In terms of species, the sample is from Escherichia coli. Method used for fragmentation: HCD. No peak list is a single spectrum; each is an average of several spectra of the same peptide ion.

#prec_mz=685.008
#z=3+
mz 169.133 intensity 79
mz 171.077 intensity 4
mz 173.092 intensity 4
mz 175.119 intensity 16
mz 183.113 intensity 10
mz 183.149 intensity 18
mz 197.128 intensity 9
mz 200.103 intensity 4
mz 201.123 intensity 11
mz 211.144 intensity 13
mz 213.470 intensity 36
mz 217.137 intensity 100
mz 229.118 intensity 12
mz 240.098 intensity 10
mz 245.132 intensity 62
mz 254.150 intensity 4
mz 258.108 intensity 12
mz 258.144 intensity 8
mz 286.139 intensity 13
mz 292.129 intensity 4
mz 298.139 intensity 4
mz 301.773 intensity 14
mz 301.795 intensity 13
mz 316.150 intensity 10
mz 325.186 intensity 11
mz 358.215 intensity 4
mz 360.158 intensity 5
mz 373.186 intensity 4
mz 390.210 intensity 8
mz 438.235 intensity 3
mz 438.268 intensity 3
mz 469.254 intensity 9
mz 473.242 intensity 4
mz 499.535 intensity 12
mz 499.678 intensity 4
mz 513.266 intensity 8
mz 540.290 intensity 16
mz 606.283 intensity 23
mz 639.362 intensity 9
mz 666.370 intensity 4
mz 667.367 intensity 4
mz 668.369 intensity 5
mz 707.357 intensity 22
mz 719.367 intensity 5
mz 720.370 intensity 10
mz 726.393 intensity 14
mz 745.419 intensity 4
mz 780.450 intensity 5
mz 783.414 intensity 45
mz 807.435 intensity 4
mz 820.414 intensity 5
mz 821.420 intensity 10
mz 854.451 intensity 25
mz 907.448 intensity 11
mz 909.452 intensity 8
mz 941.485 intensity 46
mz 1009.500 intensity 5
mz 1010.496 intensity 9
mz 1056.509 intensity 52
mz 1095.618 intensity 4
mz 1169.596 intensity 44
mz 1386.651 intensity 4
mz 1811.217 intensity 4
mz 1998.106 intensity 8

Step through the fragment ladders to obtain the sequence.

With m/z 685.008 and charge 3+, the precursor has a neutral mass of 2052.002 Da.

Start at 19.018 (water plus a proton) and follow the y series from the C-terminus:
y1 175.119: +156.101 = R
y3 469.254: +294.135 = tentatively F + F
y4 540.290: +71.036 = A
y5 639.362: +99.072 = V
y6 726.393: +87.031 = S
y7 783.414: +57.021 = G
y8 854.451: +71.037 = A
y9 941.485: +87.034 = S
y10 1056.509: +115.024 = D
y11 1169.596: +113.087 = L/I
From the final y ion to the full peptide (MH+): 883.41 = residues not identified by this step

Sequence with mass gaps: <883.41>LDSAGSVA<294.135>R. Each L may be isoleucine.

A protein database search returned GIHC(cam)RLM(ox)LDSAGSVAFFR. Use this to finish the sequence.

GIHC(cam)RLM(ox) accounts for the 883.41 gap (calc. 883.416).
FF accounts for the 294.135 gap (calc. 294.137).
Peptide mass: 2052.003 Da (calculated).

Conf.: strong
Peak identities:
| m/z | ion |
|---|---|
| 175.12 | y1 |
| 258.14 | int SVA |
| 298.14 | int LDS-H2O |
| 316.15 | int LDS |
| 469.25 | y3 |
| 540.29 | y4 |
| 639.36 | y5 |
| 726.39 | y6 |
| 783.41 | y7 |
| 820.41 | b7-CH4SO |
| 854.45 | y8 |
| 941.49 | y9 |
| 1056.51 | y10 |
| 1169.60 | y11 |